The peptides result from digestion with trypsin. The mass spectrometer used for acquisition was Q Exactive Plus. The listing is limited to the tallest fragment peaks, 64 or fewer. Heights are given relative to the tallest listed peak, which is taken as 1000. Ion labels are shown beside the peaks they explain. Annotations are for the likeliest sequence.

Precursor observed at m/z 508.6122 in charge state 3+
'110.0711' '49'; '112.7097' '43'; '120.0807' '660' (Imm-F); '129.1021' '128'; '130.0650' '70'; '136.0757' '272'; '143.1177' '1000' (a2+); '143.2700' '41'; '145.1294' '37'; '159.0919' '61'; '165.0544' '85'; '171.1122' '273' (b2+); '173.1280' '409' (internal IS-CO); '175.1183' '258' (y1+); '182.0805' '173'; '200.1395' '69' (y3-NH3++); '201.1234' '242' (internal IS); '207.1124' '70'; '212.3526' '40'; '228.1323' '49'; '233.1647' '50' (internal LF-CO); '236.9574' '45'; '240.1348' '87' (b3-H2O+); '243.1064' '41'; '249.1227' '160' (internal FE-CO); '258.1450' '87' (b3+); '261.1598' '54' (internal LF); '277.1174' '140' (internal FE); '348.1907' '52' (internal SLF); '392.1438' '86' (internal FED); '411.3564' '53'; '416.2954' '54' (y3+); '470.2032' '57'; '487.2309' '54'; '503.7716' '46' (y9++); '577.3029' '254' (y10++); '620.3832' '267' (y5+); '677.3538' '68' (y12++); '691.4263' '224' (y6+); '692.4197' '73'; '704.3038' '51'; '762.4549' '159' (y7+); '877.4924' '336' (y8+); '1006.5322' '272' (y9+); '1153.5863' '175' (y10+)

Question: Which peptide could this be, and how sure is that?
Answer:
- GISLFEDAAGFLKR, probability 99%